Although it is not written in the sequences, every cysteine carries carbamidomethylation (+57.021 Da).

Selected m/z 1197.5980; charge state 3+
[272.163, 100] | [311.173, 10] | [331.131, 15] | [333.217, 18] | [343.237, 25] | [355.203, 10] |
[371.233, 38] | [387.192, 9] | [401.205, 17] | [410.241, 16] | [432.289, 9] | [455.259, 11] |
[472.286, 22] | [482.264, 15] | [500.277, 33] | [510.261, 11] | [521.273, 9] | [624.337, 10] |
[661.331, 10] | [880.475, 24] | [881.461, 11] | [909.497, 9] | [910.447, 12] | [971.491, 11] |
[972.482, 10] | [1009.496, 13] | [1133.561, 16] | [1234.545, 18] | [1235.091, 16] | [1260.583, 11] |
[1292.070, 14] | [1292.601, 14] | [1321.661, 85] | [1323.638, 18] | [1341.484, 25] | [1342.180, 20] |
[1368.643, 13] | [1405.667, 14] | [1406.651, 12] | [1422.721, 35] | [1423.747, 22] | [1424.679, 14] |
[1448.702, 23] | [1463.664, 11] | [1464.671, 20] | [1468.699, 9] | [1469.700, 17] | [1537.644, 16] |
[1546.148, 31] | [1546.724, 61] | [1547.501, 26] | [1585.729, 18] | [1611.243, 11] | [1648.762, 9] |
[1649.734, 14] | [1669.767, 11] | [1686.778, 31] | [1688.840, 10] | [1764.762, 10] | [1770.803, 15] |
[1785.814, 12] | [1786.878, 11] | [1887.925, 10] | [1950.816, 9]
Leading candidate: TGLVEPVNVVDNGDGTHTVTYTPSQEGPYMVSVK
Confidence: strong
Mods: none
Molecular formula: C156H244N40O55S
Calculated monoisotopic mass: 3589.7246 Da
Precursor mass error: +13.2 ppm
Neutral mass: 3589.772 Da
Assignments: b3 (272.163), internal-PVN (311.173), y3 (333.217), a4 (343.237), b4 (371.233), internal-PVNV (410.241), y4 (432.289), b5-18 (482.264), b5 (500.277), internal-PVNVVD (624.337), y12(2+) (661.331), y8 (880.475), b9 (909.497), y9 (1009.496), y24(2+) (1292.070), y12 (1321.661), y13-17 (1405.667), y13 (1422.721), b28-17(2+) (1424.679), b15-18 (1448.702), y14 (1585.729), y15-17 (1669.767), y15 (1686.778), b19-17 (1887.925)
Probably mixed in: SQDIDADGQGFCQGGFSIDFTK, charge 2, m/z 1197.04; its peaks: y4 (510.261), y9 (971.491), y12 (1406.651), y15 (1648.762)

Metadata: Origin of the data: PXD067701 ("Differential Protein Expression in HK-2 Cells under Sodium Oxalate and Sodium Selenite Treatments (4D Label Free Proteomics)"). Source species: Homo sapiens. Sample details: strain: HK-2; material: cells. Proteolytic enzyme: trypsin. Precursors were fragmented using HCD; instrument: Q Exactive.